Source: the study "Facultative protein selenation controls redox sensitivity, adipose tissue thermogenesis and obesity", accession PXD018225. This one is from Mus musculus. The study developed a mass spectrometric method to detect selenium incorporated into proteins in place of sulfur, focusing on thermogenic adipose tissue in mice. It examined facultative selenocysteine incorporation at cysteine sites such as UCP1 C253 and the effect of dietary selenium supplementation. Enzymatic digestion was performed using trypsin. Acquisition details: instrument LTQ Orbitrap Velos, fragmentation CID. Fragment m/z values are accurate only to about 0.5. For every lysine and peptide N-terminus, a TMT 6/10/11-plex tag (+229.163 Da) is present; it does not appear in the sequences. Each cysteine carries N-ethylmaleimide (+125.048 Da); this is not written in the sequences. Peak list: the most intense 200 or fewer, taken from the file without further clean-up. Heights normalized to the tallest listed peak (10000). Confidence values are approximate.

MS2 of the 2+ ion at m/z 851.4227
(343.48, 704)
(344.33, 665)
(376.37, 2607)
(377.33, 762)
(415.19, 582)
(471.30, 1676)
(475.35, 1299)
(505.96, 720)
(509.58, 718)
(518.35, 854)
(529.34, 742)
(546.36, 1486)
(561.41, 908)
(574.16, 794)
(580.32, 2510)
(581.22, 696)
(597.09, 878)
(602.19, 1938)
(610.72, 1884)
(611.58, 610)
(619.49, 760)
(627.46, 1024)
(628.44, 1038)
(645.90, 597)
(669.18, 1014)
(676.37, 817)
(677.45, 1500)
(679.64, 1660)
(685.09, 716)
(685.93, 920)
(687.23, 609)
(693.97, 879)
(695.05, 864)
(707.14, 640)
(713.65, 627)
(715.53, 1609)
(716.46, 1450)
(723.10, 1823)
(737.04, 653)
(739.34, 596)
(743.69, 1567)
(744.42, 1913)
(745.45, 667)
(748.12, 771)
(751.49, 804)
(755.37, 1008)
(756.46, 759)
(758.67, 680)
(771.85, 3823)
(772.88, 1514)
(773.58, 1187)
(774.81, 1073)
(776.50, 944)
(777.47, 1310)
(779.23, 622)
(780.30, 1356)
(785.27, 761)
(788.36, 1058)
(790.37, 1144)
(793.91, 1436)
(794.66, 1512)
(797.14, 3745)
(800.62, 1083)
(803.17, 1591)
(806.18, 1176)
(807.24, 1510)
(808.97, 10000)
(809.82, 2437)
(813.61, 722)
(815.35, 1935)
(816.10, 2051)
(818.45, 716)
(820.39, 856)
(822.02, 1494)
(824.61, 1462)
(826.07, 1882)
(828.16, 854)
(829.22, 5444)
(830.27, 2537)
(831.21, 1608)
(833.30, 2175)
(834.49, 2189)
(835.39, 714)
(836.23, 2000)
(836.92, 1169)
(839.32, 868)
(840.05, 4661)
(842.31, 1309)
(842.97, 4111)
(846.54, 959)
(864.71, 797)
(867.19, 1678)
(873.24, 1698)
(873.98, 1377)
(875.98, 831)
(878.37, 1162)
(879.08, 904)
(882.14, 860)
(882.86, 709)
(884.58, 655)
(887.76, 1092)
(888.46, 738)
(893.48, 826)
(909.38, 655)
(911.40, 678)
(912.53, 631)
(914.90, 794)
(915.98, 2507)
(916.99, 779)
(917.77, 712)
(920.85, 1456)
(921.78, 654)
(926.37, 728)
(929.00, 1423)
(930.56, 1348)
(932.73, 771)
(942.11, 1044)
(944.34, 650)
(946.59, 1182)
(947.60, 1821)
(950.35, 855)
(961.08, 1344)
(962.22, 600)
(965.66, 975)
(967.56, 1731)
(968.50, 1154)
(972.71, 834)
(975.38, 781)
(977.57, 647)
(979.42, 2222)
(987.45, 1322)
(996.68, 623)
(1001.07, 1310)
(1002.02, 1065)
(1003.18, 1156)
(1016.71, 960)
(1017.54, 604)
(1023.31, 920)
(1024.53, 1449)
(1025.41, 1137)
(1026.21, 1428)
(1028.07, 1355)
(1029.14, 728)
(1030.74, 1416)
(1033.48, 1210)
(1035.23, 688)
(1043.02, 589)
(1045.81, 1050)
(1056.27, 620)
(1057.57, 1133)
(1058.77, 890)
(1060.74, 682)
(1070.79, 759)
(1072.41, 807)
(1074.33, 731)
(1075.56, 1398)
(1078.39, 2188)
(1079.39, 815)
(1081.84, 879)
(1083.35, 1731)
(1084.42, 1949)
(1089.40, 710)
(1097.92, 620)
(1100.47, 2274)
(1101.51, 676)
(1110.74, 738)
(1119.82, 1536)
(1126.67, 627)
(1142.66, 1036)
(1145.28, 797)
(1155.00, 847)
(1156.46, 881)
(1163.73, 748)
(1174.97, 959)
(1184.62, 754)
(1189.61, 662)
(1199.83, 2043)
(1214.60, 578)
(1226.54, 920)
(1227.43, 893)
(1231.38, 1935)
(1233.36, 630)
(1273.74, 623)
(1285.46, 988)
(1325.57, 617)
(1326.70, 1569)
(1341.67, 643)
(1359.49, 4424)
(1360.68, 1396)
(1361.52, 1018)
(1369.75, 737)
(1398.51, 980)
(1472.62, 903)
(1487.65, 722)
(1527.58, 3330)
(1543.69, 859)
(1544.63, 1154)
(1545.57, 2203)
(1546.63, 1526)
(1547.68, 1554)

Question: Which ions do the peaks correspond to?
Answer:
y5: 873.24
y7 +LN: 1100.47
y8 +M: 1231.38
y9 +Q: 1359.49
b2 +LQ: 471.30
b3 +M: 602.19
b5 +LN: 829.22
b7 +CC: 1285.46
b8 +I: 1398.51
b9 +E: 1527.58
y7-NH3: 1083.35
a3: 574.16
a4: 687.23
precursor-H2O²⁺: 842.31
b5 13C: 830.27
y7 13C: 1101.51
y9 13C: 1360.68

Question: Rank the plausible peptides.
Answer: LQMLNCCIER
Match probability: 99%
Not ruled out: none

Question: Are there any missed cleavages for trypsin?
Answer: No, none.

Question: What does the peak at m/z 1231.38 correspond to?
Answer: m/z 1231.38 is due to y8, that is, the last 8 residues (MLNCCIER), charge 1+.

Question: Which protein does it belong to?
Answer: Rab3 GTPase-activating protein catalytic subunit (Rab3gap1, Q80UJ7), residues 516 to 525.

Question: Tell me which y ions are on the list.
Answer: y5, y7, y8 and y9.